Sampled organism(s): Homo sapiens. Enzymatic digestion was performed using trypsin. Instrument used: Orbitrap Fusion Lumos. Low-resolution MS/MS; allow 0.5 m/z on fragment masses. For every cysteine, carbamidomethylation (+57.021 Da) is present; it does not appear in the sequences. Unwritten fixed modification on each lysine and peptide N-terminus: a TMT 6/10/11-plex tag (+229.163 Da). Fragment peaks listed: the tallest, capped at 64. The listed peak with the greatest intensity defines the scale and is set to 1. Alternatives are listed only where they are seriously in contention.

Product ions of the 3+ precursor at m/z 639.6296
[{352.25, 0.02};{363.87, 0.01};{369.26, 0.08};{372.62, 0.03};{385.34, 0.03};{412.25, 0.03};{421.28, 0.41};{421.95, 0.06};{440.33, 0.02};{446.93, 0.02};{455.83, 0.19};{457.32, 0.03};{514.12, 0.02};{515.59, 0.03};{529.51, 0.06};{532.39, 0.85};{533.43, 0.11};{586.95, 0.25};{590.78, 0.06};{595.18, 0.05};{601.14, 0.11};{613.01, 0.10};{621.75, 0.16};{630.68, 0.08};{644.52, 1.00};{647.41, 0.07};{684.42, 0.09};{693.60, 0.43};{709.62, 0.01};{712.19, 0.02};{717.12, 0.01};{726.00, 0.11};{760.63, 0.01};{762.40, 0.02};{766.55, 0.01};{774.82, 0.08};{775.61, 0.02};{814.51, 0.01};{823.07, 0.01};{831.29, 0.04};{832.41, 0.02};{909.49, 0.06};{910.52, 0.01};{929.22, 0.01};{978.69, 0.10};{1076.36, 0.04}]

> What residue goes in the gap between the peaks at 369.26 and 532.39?
The interval measures 163.13 and matches tyrosine (Y), residue mass 163.06.

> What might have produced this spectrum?
1. ARPATDS(ph)FDDYPPR (prob. 0.98)

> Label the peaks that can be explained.
* 369.26 = y3 +PPR
* 532.39 = y4 +Y
* 647.41 = y5 +D
* 909.49 = y7 +FD
* 1076.36 = y8 +S(ph)
* 457.32 = b2 +AR
* 421.28 = b6++
* 693.60 = b10++
* 910.52 = b7-H3PO4
* 529.51 = b8-H3PO4++
* 586.95 = b9-H3PO4++
* 644.52 = b10-H3PO4++
* 684.42 = b10-H2O++
* 726.00 = b11-H3PO4++
* 533.43 = y4 iso1

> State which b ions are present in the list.
b2, b6 and b10.

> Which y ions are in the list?
y3, y4, y5, y7 and y8.

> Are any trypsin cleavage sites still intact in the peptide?
None present.

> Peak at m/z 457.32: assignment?
The ion at m/z 457.32 is b2, corresponding to the first 2 residues (AR), charge 1+.